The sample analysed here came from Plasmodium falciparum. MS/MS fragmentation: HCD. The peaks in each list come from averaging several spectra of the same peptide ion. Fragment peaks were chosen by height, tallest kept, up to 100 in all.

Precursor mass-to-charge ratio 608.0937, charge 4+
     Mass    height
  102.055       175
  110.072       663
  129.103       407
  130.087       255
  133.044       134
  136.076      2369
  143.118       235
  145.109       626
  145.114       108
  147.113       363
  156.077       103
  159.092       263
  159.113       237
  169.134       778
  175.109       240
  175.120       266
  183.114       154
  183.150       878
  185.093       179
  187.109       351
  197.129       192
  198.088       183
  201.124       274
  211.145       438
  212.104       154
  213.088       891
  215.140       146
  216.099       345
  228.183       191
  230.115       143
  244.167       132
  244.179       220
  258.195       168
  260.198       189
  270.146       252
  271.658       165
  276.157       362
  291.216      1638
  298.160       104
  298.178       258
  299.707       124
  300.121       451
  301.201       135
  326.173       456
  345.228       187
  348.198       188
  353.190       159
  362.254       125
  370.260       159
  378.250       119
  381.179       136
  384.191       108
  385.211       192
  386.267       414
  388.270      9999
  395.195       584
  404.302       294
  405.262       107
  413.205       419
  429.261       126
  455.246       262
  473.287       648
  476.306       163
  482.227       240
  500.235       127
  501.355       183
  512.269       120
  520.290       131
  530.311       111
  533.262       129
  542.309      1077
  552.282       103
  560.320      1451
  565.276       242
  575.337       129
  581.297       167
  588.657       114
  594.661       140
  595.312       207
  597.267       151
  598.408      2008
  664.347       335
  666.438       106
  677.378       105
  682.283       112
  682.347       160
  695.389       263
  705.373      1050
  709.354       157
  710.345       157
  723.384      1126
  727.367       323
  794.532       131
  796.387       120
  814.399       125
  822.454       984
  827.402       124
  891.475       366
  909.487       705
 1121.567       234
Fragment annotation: 291.216 is y1+ | 388.270 is y2+ | 501.355 is y3+ | 598.408 is y4+ | 299.707 is y4++ | 794.532 is y6+ | 244.179 is b1+ | 345.228 is b2+ | 473.287 is b3+ | 560.320 is b4+ | 723.384 is b5+ | 822.454 is b6+ | 909.487 is b7+ | 1121.567 is b9+ | 370.260 is y2-H2O+ | 542.309 is b4-H2O+ | 705.373 is b5-H2O+ | 891.475 is b7-H2O+ | 695.389 is a5+ | 159.113 is int(VS-CO) | 169.134 is int(PV-CO) | 183.114 is int(IS-H2O) | 183.150 is int(PI-CO) | 185.093 is int(SP) | 187.109 is int(VS) | 197.129 is int(PV) | 198.088 is int(QS-H2O) | 201.124 is int(IS) | 211.145 is int(PI) | 212.104 is int(NP) | 213.088 is int(PD) | 216.099 is int(QS) | 230.115 is int(TQ) | 300.121 is int(SPD) | 326.173 is int(PDI) | 413.205 is int(SPDI) | 512.269 is int(PDISV) | 136.076 is imm Y | 145.109 is cleaved tag
Candidate sequences: {"[iTRAQ4plex]-VTQSYVSPDISVTNPVPIPK[iTRAQ4plex]": "high"}
Modifications: an iTRAQ 4-plex tag on the N-terminus and an iTRAQ 4-plex tag on K20 | Chemical formula: C105[13C]6H181N25[15N]2O33 | Theoretical neutral mass: 2428.3457 Da | Share of listed intensity explained: 73% | Cleavages seen: 13 of 19 | Order taken from the database: P8-D9, I10-N14, P15-V16